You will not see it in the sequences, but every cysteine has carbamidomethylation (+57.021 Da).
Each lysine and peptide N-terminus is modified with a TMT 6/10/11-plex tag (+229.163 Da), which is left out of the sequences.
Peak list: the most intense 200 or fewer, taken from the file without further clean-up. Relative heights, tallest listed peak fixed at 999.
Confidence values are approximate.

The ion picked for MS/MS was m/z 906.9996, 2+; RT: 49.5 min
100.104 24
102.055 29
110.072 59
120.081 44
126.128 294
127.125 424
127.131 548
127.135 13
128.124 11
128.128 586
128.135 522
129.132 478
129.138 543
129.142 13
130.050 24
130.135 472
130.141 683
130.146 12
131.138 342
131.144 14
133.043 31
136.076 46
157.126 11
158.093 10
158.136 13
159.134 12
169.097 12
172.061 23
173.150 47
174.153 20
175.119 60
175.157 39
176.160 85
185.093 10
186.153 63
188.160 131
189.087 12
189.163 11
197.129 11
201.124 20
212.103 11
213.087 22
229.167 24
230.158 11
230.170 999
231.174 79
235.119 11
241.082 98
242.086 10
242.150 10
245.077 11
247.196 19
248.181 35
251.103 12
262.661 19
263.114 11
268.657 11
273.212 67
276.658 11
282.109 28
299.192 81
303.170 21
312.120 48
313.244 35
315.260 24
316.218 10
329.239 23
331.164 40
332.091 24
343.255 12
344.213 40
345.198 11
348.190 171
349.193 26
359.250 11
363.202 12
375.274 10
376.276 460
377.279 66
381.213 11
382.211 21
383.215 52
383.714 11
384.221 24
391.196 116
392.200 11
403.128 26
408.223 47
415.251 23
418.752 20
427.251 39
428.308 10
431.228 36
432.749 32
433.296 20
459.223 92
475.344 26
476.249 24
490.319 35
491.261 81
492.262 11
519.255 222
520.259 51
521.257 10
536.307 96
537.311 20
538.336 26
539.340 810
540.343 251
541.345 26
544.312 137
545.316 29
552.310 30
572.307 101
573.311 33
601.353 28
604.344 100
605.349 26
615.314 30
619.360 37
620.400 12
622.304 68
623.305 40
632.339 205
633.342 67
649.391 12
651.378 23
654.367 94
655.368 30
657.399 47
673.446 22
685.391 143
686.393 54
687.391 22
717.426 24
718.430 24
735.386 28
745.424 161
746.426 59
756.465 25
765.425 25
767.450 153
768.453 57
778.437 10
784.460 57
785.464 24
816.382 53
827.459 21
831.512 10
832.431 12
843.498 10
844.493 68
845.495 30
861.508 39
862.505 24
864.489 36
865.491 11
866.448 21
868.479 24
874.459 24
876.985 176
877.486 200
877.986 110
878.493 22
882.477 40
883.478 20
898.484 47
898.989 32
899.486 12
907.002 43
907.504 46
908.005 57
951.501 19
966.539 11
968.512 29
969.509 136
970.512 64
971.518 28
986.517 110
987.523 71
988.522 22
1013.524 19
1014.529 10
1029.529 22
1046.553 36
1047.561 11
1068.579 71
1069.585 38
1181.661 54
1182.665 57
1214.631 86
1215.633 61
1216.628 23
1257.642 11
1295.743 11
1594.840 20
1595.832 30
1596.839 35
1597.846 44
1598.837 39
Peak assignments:
376.276 → y1 +K
539.340 → y2 +Y
654.367 → y3 +D
767.450 → y4 +I
882.477 → y5 +D
969.509 → y6 +S
1068.579 → y7 +V
1181.661 → y8 +L
359.250 → y1-17
951.501 → y6-18
476.249 → y6-18^2
827.459 → b5-17
898.484 → parent-17^2
907.002 → parent^2
133.043 → immonium C(cam)
136.076 → immonium Y
230.170 → tag ion
126.128 → reporter
127.125 → reporter
127.131 → reporter
127.135 → reporter
128.124 → reporter
128.128 → reporter
128.135 → reporter
129.132 → reporter
129.138 → reporter
129.142 → reporter
130.135 → reporter
130.141 → reporter
130.146 → reporter
131.138 → reporter
131.144 → reporter
231.174 → tag ion 13C
377.279 → y1 13C
540.343 → y2 13C
541.345 → y2 13C2
655.368 → y3 13C
768.453 → y4 13C
883.478 → y5 13C
898.989 → parent-17^2 13C
899.486 → parent-17^2 13C2
907.504 → parent^2 13C
908.005 → parent^2 13C2
970.512 → y6 13C
971.518 → y6 13C2
1069.585 → y7 13C
1182.665 → y8 13C
Call: CQ(deam)ILVSDIDYK (confidence 98%)
Elemental formula: C75[13C]8H135N15[15N]2O25S
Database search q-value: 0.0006
Taxon: Mus musculus
Order not shown by the fragments: C1-I3

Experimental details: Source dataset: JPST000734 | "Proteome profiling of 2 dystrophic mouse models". Organism of origin: Mus musculus. The sample: strain: C57BL/6 background; material: tibialis anterior muscle; health: mixed: healthy and Duchenne muscular dystrophy models; time: 16 weeks of age; multiplexed genotypes: wild type, mdx, mdx52 (3 mice each); fraction: IEF fraction 36. The protease used was trypsin. Acquisition details: instrument Q Exactive, fragmentation HCD.